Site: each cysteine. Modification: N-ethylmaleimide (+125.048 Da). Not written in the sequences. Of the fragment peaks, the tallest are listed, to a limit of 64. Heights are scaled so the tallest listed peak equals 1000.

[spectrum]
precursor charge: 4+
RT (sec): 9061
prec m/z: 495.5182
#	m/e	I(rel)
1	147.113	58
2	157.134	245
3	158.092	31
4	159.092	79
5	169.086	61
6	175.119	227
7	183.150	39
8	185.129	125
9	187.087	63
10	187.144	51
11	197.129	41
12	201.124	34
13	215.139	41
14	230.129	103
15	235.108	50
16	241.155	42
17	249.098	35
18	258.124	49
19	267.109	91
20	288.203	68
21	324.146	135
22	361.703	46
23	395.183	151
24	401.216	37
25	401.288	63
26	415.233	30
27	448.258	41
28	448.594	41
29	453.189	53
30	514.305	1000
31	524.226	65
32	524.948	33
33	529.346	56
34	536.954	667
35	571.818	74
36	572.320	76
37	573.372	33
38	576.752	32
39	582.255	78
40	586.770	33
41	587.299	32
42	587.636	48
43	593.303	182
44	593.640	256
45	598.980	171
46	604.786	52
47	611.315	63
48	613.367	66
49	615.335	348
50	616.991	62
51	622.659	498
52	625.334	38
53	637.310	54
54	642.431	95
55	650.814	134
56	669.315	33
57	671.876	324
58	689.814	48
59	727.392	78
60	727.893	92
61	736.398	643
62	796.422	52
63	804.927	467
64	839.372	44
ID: IAWHELSDNRDLGAIIR
Probability correct: 99%
Competing matches: none
Modifications: none | Formula: C87H139N27O26 | Theoretical neutral mass: 1978.0385 Da | Precursor mass error: +2.6 ppm | Intensity explained: 77% | Bonds covered: 13 of 16 | Taxon: Drosophila melanogaster | Measured neutral mass: 1978.044 Da | Order not shown by the fragments: N9-D11, G13-A14
Fragment assignments: 175.12 y1; 288.20 y2; 401.29 y3; 529.35 y5; 642.43 y6; 514.31 y9++; 571.82 y10++; 615.34 y11++; 671.88 y12++; 736.40 y13++; 804.93 y14++; 536.95 y14+++; 598.98 y15+++; 622.66 y16+++; 185.13 b2; 637.31 b5; 669.32 b11++; 158.09 y1-NH3; 727.39 y13-H2O++; 796.42 y14-NH3++; 157.13 a2; 201.12 internal LS; 230.13 internal AW-CO; 249.10 internal HE-H2O; 258.12 internal AW; 267.11 internal HE; 324.15 internal WH; 395.18 internal AWH; 453.19 internal WHE; 524.23 internal AWHE; 159.09 imm(W); 572.32 y10++ iso1; 727.89 y13-H2O++ iso1

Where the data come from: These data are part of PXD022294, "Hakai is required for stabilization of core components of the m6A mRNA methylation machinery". The sample under study is from Drosophila melanogaster. Recorded for this sample: strain: S2R+; material: cells; genotype: control knockdown (lacZ dsRNA). Digestion of the proteins employed trypsin. Spectra were recorded on Q Exactive Plus using HCD fragmentation.